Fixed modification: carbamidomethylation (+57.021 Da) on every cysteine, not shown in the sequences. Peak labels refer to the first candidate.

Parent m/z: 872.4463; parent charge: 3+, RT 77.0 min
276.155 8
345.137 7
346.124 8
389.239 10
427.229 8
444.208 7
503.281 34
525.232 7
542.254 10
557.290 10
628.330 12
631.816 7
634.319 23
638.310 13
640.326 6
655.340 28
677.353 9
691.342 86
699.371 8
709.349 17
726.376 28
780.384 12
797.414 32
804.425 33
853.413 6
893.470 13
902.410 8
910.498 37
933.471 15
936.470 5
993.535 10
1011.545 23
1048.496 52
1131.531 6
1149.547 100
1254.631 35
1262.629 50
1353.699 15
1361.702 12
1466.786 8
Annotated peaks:
276.155,y(2) +EK
389.239,y(3) +L
503.281,y(4) +N
634.319,y(5) +M
691.342,y(6) +G
804.425,y(7) +L
933.471,y(8) +E
1048.496,y(9) +D
1149.547,y(10) +T
1262.629,y(11) +I
631.816,y(11) 2+
1361.702,y(12) +V
853.413,y(16) 2+
427.229,b(4)
542.254,b(5) +D
655.340,b(6) +L
726.376,b(7) +A
797.414,b(8) +A
910.498,b(9) +L
1011.545,b(10) +T
1254.631,b(13) +GGE
1353.699,b(14) +V
1466.786,b(15) +I
1131.531,y(10)-H2O
936.470,y(18)-H2O 2+
525.232,b(5)-NH3
638.310,b(6)-NH3
709.349,b(7)-NH3
780.384,b(8)-NH3
893.470,b(9)-NH3
993.535,b(10)-H2O
346.124,int TDE
Rank 1: ANLQDLAALTGGEVITDELGMNLEK (confidence 99%)
PTMs: none | Chemical formula: C111H187N29O41S | Theoretical neutral mass: 2614.3160 Da | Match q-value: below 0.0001 | Observed mass: 2614.317 Da | Residues whose order the peaks leave open: A1-Q4, G11-E13, E24-K25

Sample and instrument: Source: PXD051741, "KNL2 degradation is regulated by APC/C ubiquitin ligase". The sample material stems from Arabidopsis thaliana. Experimental condition: extract: IgG bead affinity purification, in-gel tryptic digest. Digested with trypsin. Spectrometer: maXis.